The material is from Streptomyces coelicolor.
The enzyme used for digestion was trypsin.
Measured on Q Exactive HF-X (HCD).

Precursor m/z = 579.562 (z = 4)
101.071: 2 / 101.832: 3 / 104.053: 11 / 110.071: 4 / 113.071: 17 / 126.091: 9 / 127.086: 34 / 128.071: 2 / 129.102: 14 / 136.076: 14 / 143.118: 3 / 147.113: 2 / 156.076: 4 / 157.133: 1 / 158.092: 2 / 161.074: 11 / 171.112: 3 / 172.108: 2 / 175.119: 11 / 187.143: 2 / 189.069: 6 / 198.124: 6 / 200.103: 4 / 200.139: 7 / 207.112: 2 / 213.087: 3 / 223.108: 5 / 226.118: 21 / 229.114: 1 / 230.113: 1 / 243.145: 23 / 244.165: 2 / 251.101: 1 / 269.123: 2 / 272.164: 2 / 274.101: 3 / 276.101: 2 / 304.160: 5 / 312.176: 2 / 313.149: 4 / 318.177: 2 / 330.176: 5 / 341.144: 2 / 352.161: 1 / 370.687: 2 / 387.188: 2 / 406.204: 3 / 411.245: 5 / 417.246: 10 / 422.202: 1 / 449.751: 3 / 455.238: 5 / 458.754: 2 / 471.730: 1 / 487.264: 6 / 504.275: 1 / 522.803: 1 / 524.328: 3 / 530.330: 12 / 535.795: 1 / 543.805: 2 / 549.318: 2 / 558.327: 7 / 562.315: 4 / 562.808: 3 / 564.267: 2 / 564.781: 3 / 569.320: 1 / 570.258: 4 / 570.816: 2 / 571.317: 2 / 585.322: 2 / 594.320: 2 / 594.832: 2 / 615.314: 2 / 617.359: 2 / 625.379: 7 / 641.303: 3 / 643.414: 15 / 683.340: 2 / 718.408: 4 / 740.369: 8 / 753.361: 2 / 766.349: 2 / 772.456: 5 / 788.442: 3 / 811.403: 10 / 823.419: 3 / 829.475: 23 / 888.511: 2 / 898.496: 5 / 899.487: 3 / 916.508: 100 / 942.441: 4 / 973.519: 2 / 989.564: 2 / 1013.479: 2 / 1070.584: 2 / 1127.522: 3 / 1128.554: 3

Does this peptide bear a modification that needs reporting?
Yes, the peptide is modified: acetylation on K4.

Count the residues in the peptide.
Its length is 20 residues.

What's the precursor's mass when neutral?
2314.219 Da, which is the difference m/z − 1.00728 multiplied by 4.

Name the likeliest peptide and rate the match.
ISHK[Acetyl]HASLGITPDQYTIVHR - 98%

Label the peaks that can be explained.
  101.071 imm(Q)
  110.071 imm(H)
  126.091 imm(K(ac)-NH3)
  136.076 imm(Y)
  143.118 imm(K(ac))
  158.092 y1-NH3
  175.119 y1
  312.176 y2
  341.144 int(PDQ)
  411.245 y3
  449.751 b8-H2O++
  458.754 b8++
  487.264 b9++
  524.328 y4
  543.805 b10++
  585.322 b11-H2O++
  594.320 b11++
  615.314 y10++
  625.379 y5
  788.442 y6
  898.496 b8-H2O
  899.487 b8-NH3
  916.508 b8
  973.519 b9

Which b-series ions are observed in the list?
b8, b9, b10 and b11.